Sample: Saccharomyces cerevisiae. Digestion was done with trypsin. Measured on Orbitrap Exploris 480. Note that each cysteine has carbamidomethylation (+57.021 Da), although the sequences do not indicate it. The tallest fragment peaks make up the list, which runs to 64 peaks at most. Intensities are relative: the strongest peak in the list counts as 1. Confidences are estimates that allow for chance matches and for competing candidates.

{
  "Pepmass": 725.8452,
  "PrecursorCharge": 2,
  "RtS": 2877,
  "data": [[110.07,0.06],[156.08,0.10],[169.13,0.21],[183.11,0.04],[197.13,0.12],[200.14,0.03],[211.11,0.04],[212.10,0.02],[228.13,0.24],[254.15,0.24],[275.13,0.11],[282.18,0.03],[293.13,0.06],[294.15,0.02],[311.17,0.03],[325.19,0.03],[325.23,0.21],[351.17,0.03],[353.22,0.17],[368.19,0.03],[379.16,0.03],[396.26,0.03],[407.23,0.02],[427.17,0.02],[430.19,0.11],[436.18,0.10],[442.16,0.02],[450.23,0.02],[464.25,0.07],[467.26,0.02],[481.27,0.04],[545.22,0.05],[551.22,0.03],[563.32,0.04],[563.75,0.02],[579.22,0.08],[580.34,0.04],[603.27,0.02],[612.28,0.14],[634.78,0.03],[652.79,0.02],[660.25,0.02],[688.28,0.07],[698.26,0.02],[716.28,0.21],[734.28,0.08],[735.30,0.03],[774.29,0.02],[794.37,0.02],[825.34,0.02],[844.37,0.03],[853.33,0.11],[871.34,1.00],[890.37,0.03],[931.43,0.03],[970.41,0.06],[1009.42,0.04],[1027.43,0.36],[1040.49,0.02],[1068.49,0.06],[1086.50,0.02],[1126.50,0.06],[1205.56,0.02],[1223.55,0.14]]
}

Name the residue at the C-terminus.
Histidine (H).

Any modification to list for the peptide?
No.

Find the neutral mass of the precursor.
1449.676 Da, the result of (m/z minus 1.00728) times 2.

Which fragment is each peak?
imm(H) (110.07) | y1 (156.08) | internal PV-CO (169.13) | internal PV (197.13) | a2 (200.14) | b2-NH3 (211.11) | internal NP (212.10) | b2 (228.13) | internal PVG (254.15) | y2-H2O (275.13) | y2 (293.13) | internal NPV (311.17) | b3 (325.19) | internal PVGV (353.22) | internal NPVG (368.19) | b4-NH3 (407.23) | y7-H2O++ (427.17) | y3 (430.19) | y7++ (436.18) | internal PNDD (442.16) | b5-NH3 (464.25) | b5 (481.27) | y4 (545.22) | b6-NH3 (563.32) | y10++ (563.75) | internal PNDDH (579.22) | b6 (580.34) | y11-H2O++ (603.27) | y11++ (612.28) | y5 (660.25) | internal PNDDHH (716.28) | y6 (774.29) | y7-H2O (853.33) | y7 (871.34) | y8 (970.41) | y9-H2O (1009.42) | y9 (1027.43) | y10 (1126.50) | y11 (1223.55)

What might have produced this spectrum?
LNPVGVPNDDHHH (almost certain, 99%)

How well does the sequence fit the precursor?
The m/z should be 725.8447 in theory, so the error is +0.6 ppm.

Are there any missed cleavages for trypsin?
Zero missed sites.

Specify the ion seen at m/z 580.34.
m/z 580.34 corresponds to b6, i.e. the first 6 residues (LNPVGV), charge 1+.